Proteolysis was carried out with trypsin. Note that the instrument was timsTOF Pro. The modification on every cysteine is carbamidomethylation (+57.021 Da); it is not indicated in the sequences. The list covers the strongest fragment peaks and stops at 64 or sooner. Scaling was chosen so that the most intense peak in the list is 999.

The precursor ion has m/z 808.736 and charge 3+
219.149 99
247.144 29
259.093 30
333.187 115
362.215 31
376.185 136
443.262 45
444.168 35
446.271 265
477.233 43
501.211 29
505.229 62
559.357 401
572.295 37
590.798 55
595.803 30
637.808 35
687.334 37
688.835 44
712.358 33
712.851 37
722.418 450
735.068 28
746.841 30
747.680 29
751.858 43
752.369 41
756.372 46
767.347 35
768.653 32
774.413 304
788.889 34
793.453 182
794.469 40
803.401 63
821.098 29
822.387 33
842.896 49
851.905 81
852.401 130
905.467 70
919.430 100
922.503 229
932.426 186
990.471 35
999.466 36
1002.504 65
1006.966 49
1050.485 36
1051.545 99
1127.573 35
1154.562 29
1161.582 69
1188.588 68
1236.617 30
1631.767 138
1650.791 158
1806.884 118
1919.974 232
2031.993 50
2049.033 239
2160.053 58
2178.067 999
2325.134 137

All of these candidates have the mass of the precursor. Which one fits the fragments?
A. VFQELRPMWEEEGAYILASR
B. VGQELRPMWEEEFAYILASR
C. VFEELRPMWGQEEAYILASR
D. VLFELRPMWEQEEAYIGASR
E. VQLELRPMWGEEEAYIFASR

Answer: C, VFEELRPMWGQEEAYILASR. Count of matched b and y ions: 11 for A, 8 for B, 24 for C, 2 for D and 2 for E.

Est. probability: 99%
Identified fragments: y3 333.19; y4 446.27; y5 559.36; y6 722.42; y7 793.45; y8 922.50; y9 1051.55; y11 1236.62; y14 1650.79; y15 1806.88; y16 1919.97; y17 2049.03; y18 2178.07; y19 2325.13; b2 247.14; b3 376.19; b4 505.23; b6 774.41; b8 1002.50; b9 1188.59; b11^2 687.33; b12^2 751.86; b13 1631.77; b14^2 851.91; y8-17 905.47; y10-18 1161.58; y17-17 2031.99; y18-18 2160.05; y19-17^2 1154.56; b14-18^2 842.90; a2 219.15; a4 477.23; internal-EE 259.09; internal-WGQE 501.21; b14^2+i 852.40